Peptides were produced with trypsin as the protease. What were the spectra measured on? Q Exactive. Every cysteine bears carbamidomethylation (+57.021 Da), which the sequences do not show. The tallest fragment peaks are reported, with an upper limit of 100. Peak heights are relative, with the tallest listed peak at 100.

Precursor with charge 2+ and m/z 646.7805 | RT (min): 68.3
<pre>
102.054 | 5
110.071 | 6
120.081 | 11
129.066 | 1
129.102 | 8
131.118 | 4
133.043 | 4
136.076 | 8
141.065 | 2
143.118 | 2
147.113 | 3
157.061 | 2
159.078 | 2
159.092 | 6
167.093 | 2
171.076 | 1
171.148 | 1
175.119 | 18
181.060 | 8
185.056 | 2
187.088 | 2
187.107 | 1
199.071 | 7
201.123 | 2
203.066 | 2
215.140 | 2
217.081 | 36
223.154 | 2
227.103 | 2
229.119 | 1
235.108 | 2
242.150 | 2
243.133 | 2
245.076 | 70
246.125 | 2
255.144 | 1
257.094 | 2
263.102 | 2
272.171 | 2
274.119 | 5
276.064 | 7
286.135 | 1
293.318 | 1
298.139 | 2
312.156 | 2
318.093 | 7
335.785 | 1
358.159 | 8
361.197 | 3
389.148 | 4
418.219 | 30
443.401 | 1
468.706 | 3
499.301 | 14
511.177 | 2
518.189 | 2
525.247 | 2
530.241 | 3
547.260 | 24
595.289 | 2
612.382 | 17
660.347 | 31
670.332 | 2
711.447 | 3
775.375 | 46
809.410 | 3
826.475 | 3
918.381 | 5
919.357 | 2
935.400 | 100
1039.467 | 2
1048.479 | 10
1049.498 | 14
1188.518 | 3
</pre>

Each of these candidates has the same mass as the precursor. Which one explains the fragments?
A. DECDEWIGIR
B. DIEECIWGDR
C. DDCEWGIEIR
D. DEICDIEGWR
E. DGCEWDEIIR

It is D, DEICDIEGWR. Matches among the b and y ions: 3 for A, 4 for B, 1 for C, 11 for D and 1 for E.

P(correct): 99%
Identified fragments: y7+ (935.400), b2+ (245.076), y6+ (775.375), a2+ (217.081), y5+ (660.347), y3+ (418.219), y4+ (547.260), y1+ (175.119), y8+ (1048.479), b3+ (358.159), CD internal (276.064), imm. W (159.092), IC internal (274.119), y7-NH3+ (918.381), imm. E (102.054), imm. C(cam) (133.043), ICD internal (389.148), y2+ (361.197), DI-CO internal (201.123), IC-CO internal (246.125), EI-CO internal (215.140), EI internal (243.133), b4+ (518.189), DI internal (229.119)
Further peaks fit a co-eluting peptide: SDDFDVIGAVPR (2+), giving b2+ (203.066), y2+ (272.171), b3+ (318.093), y6+ (612.382), y7+ (711.447), y8+ (826.475)